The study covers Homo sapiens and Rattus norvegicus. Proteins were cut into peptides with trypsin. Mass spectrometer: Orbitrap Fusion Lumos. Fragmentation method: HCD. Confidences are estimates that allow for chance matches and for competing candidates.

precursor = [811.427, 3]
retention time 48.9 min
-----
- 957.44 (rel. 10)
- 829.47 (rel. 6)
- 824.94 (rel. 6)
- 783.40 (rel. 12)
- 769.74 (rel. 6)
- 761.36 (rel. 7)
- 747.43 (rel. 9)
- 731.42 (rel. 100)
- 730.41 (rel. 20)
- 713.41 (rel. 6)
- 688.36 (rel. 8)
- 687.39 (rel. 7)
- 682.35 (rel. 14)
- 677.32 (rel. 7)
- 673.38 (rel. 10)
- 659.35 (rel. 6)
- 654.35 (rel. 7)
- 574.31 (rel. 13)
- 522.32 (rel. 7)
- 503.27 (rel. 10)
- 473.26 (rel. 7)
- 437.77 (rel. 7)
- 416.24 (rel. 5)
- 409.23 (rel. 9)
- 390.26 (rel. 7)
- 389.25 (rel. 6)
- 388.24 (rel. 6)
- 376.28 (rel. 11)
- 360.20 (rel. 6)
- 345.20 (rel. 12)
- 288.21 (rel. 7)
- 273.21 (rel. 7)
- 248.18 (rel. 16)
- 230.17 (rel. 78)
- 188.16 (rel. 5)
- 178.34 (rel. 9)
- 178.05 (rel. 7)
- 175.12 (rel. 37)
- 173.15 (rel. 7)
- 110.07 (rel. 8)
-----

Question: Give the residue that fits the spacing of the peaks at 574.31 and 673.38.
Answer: Difference 99.07, in line with valine (V) (residue mass 99.07).

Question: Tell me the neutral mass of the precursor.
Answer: The expression (m/z − 1.00728) × 3 evaluates to 2431.259 Da.

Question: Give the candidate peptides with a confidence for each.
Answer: (tmt)-DASAVGVIDK(tmt)QEGSQEANR - 0.99

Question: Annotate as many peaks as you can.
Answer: 175.12 y1, 230.17 tag ion, 345.20 b1, 360.20 y3, 388.24 a2, 416.24 b2, 503.27 b3, 574.31 b4, 673.38 b5, 688.36 y10 2+, 761.36 y7, 829.47 b7